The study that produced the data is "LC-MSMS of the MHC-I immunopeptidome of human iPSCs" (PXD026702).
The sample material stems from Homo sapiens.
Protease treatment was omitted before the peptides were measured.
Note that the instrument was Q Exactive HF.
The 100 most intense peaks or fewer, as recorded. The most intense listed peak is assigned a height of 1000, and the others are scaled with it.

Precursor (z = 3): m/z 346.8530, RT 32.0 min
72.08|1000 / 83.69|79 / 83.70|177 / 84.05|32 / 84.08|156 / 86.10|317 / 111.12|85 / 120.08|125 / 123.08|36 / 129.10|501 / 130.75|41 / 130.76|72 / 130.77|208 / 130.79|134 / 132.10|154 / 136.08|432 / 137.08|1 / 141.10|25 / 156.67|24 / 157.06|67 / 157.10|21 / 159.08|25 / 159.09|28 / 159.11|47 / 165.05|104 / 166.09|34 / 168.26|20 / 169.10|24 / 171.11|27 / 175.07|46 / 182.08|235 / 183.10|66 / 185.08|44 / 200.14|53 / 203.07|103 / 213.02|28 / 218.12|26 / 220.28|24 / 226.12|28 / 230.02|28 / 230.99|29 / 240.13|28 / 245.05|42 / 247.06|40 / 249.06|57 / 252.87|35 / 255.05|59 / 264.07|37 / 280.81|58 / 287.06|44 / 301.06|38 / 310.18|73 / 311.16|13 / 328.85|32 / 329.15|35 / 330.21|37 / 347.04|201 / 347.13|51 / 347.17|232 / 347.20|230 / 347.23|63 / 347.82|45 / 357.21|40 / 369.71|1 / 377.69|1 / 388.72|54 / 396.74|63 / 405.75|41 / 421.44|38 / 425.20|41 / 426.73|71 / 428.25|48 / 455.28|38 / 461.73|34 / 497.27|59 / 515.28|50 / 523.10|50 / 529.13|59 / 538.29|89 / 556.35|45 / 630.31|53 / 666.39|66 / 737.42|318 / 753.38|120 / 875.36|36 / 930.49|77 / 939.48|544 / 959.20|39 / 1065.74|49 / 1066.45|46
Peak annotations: 72.08 imm V, 84.08 imm K-NH3, 86.10 imm L/I, 136.08 imm Y, 137.08 imm Y iso1, 159.11 a2, 169.10 b2-H2O, 175.07 internal SD-CO, 182.08 y1, 200.14 internal AK, 203.07 internal SD, 310.18 y2, 357.21 internal KLD, 425.20 y3, 426.73 y7^2, 428.25 internal DAKL, 461.73 y8-NH3^2, 538.29 y4, 666.39 y5, 737.42 y6, 939.48 y8
Match: VSDAKLDKY [99%]
Elemental formula: C46H75N11O16
Calculated mass: 1037.5393 Da
Precursor error: -2.1 ppm
Share of listed intensity explained: 45%
Bond coverage: 8 of 8
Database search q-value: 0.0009
Protein match: REST corepressor 2 (RCOR2, Q8IZ40)
Location: 84-92
Taxon: Homo sapiens